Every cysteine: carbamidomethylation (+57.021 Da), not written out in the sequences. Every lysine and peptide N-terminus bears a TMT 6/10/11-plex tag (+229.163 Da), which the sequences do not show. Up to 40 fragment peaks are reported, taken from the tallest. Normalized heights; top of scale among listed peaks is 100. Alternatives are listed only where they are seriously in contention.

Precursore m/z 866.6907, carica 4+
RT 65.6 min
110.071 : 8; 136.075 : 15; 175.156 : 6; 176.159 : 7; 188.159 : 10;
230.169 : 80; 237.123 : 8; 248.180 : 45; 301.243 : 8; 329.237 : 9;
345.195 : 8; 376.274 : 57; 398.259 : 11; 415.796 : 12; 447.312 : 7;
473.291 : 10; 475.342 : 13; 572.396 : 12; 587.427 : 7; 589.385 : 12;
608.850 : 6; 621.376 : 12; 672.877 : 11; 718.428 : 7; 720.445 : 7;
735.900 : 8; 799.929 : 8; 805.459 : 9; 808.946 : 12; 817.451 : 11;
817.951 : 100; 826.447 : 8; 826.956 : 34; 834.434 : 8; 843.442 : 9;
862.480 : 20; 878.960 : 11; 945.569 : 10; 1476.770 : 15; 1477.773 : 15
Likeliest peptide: TKQEPSSQGS(+79.97)QSALQTYELGSENVK
Conf.: fairly confident
Modifications: phosphorylation on S10; Elemental formula: C136[13C]12H243N35[15N]3O54P; Error: -4.4 ppm; Explained intensity: 43%; Bond coverage: 9 of 24; From protein: Transmembrane protein 154 (TMEM154, Q6P9G4); Protein's organism: Homo sapiens; Precursor neutral mass: 3462.734 Da; Order not fixed by the main ion series: T1-E4, P5-S7, G9-L19
Ions assigned:
- 136.075: Imm-Y
- 230.169: intact tag
- 376.274: y_1
- 473.291: b_4++
- 475.342: y_2
- 589.385: y_3
- 608.850: b_7++
- 672.877: b_8++
- 718.428: y_4
- 735.900: b_10-H3PO4++
- 799.929: b_11-H3PO4++
- 805.459: y_5
- 843.442: b_12-H3PO4++
- 862.480: y_6
- 878.960: b_13-H3PO4++
- 945.569: b_4

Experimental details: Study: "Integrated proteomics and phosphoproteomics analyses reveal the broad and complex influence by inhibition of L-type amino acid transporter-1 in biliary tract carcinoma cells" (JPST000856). The material is from Homo sapiens. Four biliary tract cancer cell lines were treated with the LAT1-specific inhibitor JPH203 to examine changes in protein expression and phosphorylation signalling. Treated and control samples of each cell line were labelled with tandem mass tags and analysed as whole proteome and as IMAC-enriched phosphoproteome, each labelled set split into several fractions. The sample: strain: KKU-213; material: biliary tract cancer cells; extract: IMAC phosphopeptide enrichment. Digested with trypsin. Analysis was carried out on Q Exactive.